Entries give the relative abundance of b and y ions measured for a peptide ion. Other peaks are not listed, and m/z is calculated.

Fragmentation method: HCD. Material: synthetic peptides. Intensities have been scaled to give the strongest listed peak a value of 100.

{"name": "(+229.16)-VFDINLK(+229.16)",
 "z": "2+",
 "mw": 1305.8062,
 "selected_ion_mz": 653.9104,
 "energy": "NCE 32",
 "peak_mz": [329.239, 376.276, 476.307, 489.360, 489.795, 591.334, 603.403, 704.418, 716.487, 818.461, 831.514, 931.545, 978.582],
 "RelativeIntensity": [65, 32, 19, 18, 1, 100, 32, 20, 77, 22, 25, 17, 64],
 "assignment": ["b1", "y1", "b2", "y2", "y6²⁺", "b3", "y3", "b4", "y4", "b5", "y5", "b6", "y6"]}

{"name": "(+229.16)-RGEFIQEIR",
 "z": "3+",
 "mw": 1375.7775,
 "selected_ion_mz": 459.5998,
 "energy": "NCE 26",
 "peak_mz": [175.119, 193.639, 286.671, 288.203, 329.698, 360.206, 416.748, 417.246, 480.777, 545.304, 601.840, 658.388, 719.404, 805.457, 832.488, 1089.589],
 "RelativeIntensity": [11, 2, 9, 46, 1, 4, 5, 6, 17, 100, 8, 4, 1, 5, 1, 1],
 "assignment": ["y1", "b1²⁺", "b3²⁺", "y2", "y5²⁺", "b4²⁺", "b5²⁺", "y3", "b6²⁺", "y4", "b8²⁺", "y5", "b4", "y6", "b5", "b7"]}

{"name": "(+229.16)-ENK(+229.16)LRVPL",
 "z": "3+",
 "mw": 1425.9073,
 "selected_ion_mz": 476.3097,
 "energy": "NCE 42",
 "peak_mz": [229.155, 328.223, 359.213, 415.760, 472.302, 477.837, 484.324, 534.858, 550.353, 597.408, 599.887, 830.514, 943.598],
 "RelativeIntensity": [100, 4, 24, 76, 46, 2, 6, 7, 2, 4, 10, 1, 2],
 "assignment": ["y2", "y3", "b1", "b3²⁺", "b4²⁺", "y6²⁺", "y4", "y7²⁺", "b5²⁺", "y5", "b6²⁺", "b3", "b4"]}

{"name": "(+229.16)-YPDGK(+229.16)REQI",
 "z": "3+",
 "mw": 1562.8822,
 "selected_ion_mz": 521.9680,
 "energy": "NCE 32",
 "peak_mz": [132.102, 393.234, 480.295, 510.300, 586.335, 605.313],
 "RelativeIntensity": [1, 12, 100, 6, 14, 39],
 "assignment": ["y1", "b1", "y6²⁺", "b5²⁺", "y8²⁺", "b3"]}

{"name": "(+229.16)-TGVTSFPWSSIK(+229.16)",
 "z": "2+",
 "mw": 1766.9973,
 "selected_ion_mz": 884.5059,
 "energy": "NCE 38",
 "peak_mz": [331.218, 376.276, 388.239, 473.782, 487.308, 489.360, 547.316, 576.392, 588.355, 663.424, 675.387, 822.456, 849.503, 919.509, 946.556, 1093.624, 1105.588, 1180.656, 1192.620, 1279.652, 1281.704, 1380.772, 1392.736, 1437.794],
 "RelativeIntensity": [30, 100, 44, 2, 55, 24, 1, 32, 38, 36, 61, 54, 10, 3, 84, 10, 5, 9, 5, 5, 12, 1, 3, 4],
 "assignment": ["b1", "y1", "b2", "y6²⁺", "b3", "y2", "y7²⁺", "y3", "b4", "y4", "b5", "b6", "y5", "b7", "y6", "y7", "b8", "y8", "b9", "b10", "y9", "y10", "b11", "y11"]}